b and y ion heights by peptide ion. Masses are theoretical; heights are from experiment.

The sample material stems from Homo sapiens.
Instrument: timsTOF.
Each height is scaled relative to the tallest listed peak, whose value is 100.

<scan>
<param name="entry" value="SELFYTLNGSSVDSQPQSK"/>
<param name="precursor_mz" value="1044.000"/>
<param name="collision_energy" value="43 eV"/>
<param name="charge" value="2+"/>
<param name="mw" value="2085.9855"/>
<msms>
<ion mz="459.256" intensity="69" annotation="y_4"/>
<ion mz="477.234" intensity="48" annotation="b_4"/>
<ion mz="741.345" intensity="69" annotation="b_6"/>
<ion mz="888.442" intensity="45" annotation="y_8"/>
<ion mz="1025.494" intensity="100" annotation="b_9"/>
<ion mz="1119.528" intensity="55" annotation="y_11"/>
<ion mz="1233.571" intensity="33" annotation="y_12"/>
<ion mz="1346.655" intensity="43" annotation="y_13"/>
<ion mz="1610.766" intensity="43" annotation="y_15"/>
</msms>
</scan>

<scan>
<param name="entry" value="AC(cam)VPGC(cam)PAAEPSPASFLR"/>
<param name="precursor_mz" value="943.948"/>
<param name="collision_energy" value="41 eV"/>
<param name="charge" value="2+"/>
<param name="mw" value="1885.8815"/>
<msms>
<ion mz="331.143" intensity="77" annotation="b_3"/>
<ion mz="645.248" intensity="31" annotation="b_6"/>
<ion mz="874.478" intensity="43" annotation="y_8"/>
<ion mz="884.375" intensity="25" annotation="b_9"/>
<ion mz="1003.521" intensity="40" annotation="y_9"/>
<ion mz="1013.418" intensity="26" annotation="b_10"/>
<ion mz="1074.558" intensity="100" annotation="y_10"/>
<ion mz="1197.503" intensity="76" annotation="b_12"/>
<ion mz="1242.648" intensity="66" annotation="y_12"/>
<ion mz="1365.593" intensity="52" annotation="b_14"/>
<ion mz="1556.753" intensity="60" annotation="y_15"/>
</msms>
</scan>

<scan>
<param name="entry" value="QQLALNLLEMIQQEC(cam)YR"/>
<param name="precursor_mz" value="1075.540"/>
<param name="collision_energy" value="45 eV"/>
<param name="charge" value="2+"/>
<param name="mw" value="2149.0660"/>
<msms>
<ion mz="257.124" intensity="47" annotation="b_2"/>
<ion mz="338.182" intensity="73" annotation="y_2"/>
<ion mz="370.208" intensity="42" annotation="b_3"/>
<ion mz="441.246" intensity="54" annotation="b_4"/>
<ion mz="498.213" intensity="100" annotation="y_3"/>
<ion mz="554.330" intensity="22" annotation="b_5"/>
<ion mz="627.255" intensity="35" annotation="y_4"/>
<ion mz="668.373" intensity="70" annotation="b_6"/>
<ion mz="755.314" intensity="65" annotation="y_5"/>
<ion mz="781.457" intensity="92" annotation="b_7"/>
<ion mz="883.373" intensity="92" annotation="y_6"/>
<ion mz="894.541" intensity="39" annotation="b_8"/>
<ion mz="996.457" intensity="61" annotation="y_7"/>
<ion mz="1023.583" intensity="26" annotation="b_9"/>
<ion mz="1127.497" intensity="42" annotation="y_8"/>
<ion mz="1154.624" intensity="87" annotation="b_10"/>
<ion mz="1256.540" intensity="44" annotation="y_9"/>
<ion mz="1267.708" intensity="30" annotation="b_11"/>
<ion mz="1369.624" intensity="39" annotation="y_10"/>
<ion mz="1395.766" intensity="29" annotation="b_12"/>
<ion mz="1482.708" intensity="38" annotation="y_11"/>
<ion mz="1523.825" intensity="26" annotation="b_13"/>
<ion mz="1596.751" intensity="16" annotation="y_12"/>
<ion mz="1652.868" intensity="49" annotation="b_14"/>
</msms>
</scan>

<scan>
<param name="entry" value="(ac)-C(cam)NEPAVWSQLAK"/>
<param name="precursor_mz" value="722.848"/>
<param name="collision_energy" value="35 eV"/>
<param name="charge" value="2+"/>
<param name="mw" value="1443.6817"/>
<msms>
<ion mz="317.091" intensity="34" annotation="b_2"/>
<ion mz="446.134" intensity="100" annotation="b_3"/>
<ion mz="459.293" intensity="62" annotation="y_4"/>
<ion mz="543.187" intensity="44" annotation="b_4"/>
<ion mz="546.325" intensity="72" annotation="y_5"/>
<ion mz="713.292" intensity="36" annotation="b_6"/>
<ion mz="732.404" intensity="74" annotation="y_6"/>
<ion mz="831.472" intensity="47" annotation="y_7"/>
<ion mz="902.509" intensity="65" annotation="y_8"/>
<ion mz="999.562" intensity="51" annotation="y_9"/>
<ion mz="1128.605" intensity="39" annotation="y_10"/>
</msms>
</scan>

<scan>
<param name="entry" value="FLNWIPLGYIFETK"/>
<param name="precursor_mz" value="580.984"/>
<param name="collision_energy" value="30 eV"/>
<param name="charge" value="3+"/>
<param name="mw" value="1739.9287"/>
<msms>
<ion mz="261.160" intensity="100" annotation="b_2"/>
<ion mz="375.203" intensity="33" annotation="b_3"/>
<ion mz="524.271" intensity="43" annotation="y_4"/>
<ion mz="534.292" intensity="78" annotation="y_9^2"/>
<ion mz="561.282" intensity="74" annotation="b_4"/>
<ion mz="637.356" intensity="95" annotation="y_5"/>
<ion mz="674.366" intensity="48" annotation="b_5"/>
<ion mz="800.419" intensity="42" annotation="y_6"/>
<ion mz="857.440" intensity="50" annotation="y_7"/>
<ion mz="941.524" intensity="36" annotation="b_8"/>
<ion mz="970.524" intensity="77" annotation="y_8"/>
<ion mz="1067.577" intensity="59" annotation="y_9"/>
</msms>
</scan>

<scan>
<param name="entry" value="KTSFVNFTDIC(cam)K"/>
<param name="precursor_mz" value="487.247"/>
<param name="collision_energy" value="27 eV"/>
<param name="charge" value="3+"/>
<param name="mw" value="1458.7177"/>
<msms>
<ion mz="307.143" intensity="41" annotation="y_2"/>
<ion mz="339.184" intensity="41" annotation="b_6^2"/>
<ion mz="420.228" intensity="23" annotation="y_3"/>
<ion mz="464.250" intensity="39" annotation="b_4"/>
<ion mz="535.254" intensity="67" annotation="y_4"/>
<ion mz="563.319" intensity="30" annotation="b_5"/>
<ion mz="636.302" intensity="100" annotation="y_5"/>
<ion mz="666.319" intensity="48" annotation="y_11^2"/>
<ion mz="677.362" intensity="29" annotation="b_6"/>
<ion mz="783.371" intensity="36" annotation="y_6"/>
<ion mz="824.430" intensity="14" annotation="b_7"/>
<ion mz="897.413" intensity="29" annotation="y_7"/>
<ion mz="996.482" intensity="19" annotation="y_8"/>
</msms>
</scan>

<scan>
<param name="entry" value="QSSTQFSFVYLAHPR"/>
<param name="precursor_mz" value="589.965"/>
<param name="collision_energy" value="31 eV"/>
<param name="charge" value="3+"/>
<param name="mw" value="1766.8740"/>
<msms>
<ion mz="272.172" intensity="43" annotation="y_2"/>
<ion mz="404.178" intensity="25" annotation="b_4"/>
<ion mz="409.231" intensity="80" annotation="y_3"/>
<ion mz="428.245" intensity="29" annotation="y_7^2"/>
<ion mz="480.268" intensity="82" annotation="y_4"/>
<ion mz="501.780" intensity="62" annotation="y_8^2"/>
<ion mz="532.236" intensity="38" annotation="b_5"/>
<ion mz="545.296" intensity="45" annotation="y_9^2"/>
<ion mz="593.352" intensity="100" annotation="y_5"/>
<ion mz="618.830" intensity="59" annotation="y_10^2"/>
<ion mz="682.859" intensity="29" annotation="y_11^2"/>
<ion mz="756.415" intensity="89" annotation="y_6"/>
<ion mz="855.484" intensity="23" annotation="y_7"/>
<ion mz="913.405" intensity="27" annotation="b_8"/>
<ion mz="1002.552" intensity="30" annotation="y_8"/>
<ion mz="1089.584" intensity="34" annotation="y_9"/>
<ion mz="1236.652" intensity="18" annotation="y_10"/>
<ion mz="1465.759" intensity="20" annotation="y_12"/>
</msms>
</scan>

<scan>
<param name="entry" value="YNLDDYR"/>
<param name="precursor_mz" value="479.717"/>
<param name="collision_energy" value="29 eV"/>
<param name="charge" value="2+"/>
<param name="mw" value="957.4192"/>
<msms>
<ion mz="278.114" intensity="63" annotation="b_2"/>
<ion mz="338.182" intensity="85" annotation="y_2"/>
<ion mz="453.209" intensity="100" annotation="y_3"/>
<ion mz="568.236" intensity="65" annotation="y_4"/>
<ion mz="681.320" intensity="97" annotation="y_5"/>
<ion mz="795.363" intensity="56" annotation="y_6"/>
</msms>
</scan>

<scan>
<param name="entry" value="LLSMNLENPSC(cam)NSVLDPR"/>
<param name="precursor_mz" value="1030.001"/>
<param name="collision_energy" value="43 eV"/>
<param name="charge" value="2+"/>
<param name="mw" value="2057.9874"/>
<msms>
<ion mz="227.175" intensity="99" annotation="b_2"/>
<ion mz="272.172" intensity="66" annotation="y_2"/>
<ion mz="387.199" intensity="52" annotation="y_3"/>
<ion mz="500.283" intensity="53" annotation="y_4"/>
<ion mz="559.291" intensity="30" annotation="b_5"/>
<ion mz="672.375" intensity="51" annotation="b_6"/>
<ion mz="686.383" intensity="23" annotation="y_6"/>
<ion mz="800.426" intensity="53" annotation="y_7"/>
<ion mz="801.417" intensity="100" annotation="b_7"/>
<ion mz="915.460" intensity="19" annotation="b_8"/>
<ion mz="960.457" intensity="29" annotation="y_8"/>
<ion mz="1012.513" intensity="23" annotation="b_9"/>
<ion mz="1144.542" intensity="45" annotation="y_10"/>
<ion mz="1258.584" intensity="56" annotation="y_11"/>
<ion mz="1259.576" intensity="43" annotation="b_11"/>
<ion mz="1387.627" intensity="35" annotation="y_12"/>
</msms>
</scan>

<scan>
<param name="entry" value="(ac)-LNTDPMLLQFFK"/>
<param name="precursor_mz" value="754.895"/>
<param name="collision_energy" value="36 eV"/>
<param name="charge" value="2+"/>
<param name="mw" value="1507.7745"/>
<msms>
<ion mz="270.145" intensity="100" annotation="b_2"/>
<ion mz="294.181" intensity="67" annotation="y_2"/>
<ion mz="371.193" intensity="44" annotation="b_3"/>
<ion mz="441.250" intensity="69" annotation="y_3"/>
<ion mz="486.219" intensity="84" annotation="b_4"/>
<ion mz="569.308" intensity="70" annotation="y_4"/>
<ion mz="583.272" intensity="32" annotation="b_5"/>
<ion mz="682.392" intensity="47" annotation="y_5"/>
<ion mz="714.313" intensity="52" annotation="b_6"/>
<ion mz="795.476" intensity="53" annotation="y_6"/>
<ion mz="827.397" intensity="31" annotation="b_7"/>
<ion mz="926.517" intensity="29" annotation="y_7"/>
<ion mz="1023.570" intensity="86" annotation="y_8"/>
<ion mz="1068.539" intensity="33" annotation="b_9"/>
<ion mz="1138.597" intensity="60" annotation="y_9"/>
<ion mz="1239.644" intensity="41" annotation="y_10"/>
<ion mz="1353.687" intensity="19" annotation="y_11"/>
</msms>
</scan>

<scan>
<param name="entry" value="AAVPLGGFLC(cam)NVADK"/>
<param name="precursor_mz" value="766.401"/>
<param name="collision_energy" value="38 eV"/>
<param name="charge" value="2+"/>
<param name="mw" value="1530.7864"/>
<msms>
<ion mz="242.150" intensity="63" annotation="b_3"/>
<ion mz="262.140" intensity="77" annotation="y_2"/>
<ion mz="333.177" intensity="27" annotation="y_3"/>
<ion mz="339.203" intensity="69" annotation="b_4"/>
<ion mz="432.245" intensity="63" annotation="y_4"/>
<ion mz="509.308" intensity="46" annotation="b_6"/>
<ion mz="546.288" intensity="68" annotation="y_5"/>
<ion mz="566.330" intensity="48" annotation="b_7"/>
<ion mz="706.319" intensity="54" annotation="y_6"/>
<ion mz="713.398" intensity="71" annotation="b_8"/>
<ion mz="819.403" intensity="30" annotation="y_7"/>
<ion mz="826.482" intensity="43" annotation="b_9"/>
<ion mz="966.471" intensity="79" annotation="y_8"/>
<ion mz="986.513" intensity="40" annotation="b_10"/>
<ion mz="1023.493" intensity="26" annotation="y_9"/>
<ion mz="1080.514" intensity="100" annotation="y_10"/>
<ion mz="1193.598" intensity="26" annotation="y_11"/>
<ion mz="1199.624" intensity="43" annotation="b_12"/>
<ion mz="1270.661" intensity="18" annotation="b_13"/>
<ion mz="1290.651" intensity="44" annotation="y_12"/>
<ion mz="1385.688" intensity="27" annotation="b_14"/>
</msms>
</scan>

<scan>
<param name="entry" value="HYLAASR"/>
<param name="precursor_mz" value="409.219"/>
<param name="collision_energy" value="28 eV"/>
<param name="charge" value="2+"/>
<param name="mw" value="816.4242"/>
<msms>
<ion mz="301.130" intensity="93" annotation="b_2"/>
<ion mz="404.225" intensity="71" annotation="y_4"/>
<ion mz="414.214" intensity="42" annotation="b_3"/>
<ion mz="517.309" intensity="100" annotation="y_5"/>
<ion mz="643.320" intensity="63" annotation="b_6"/>
<ion mz="680.373" intensity="53" annotation="y_6"/>
</msms>
</scan>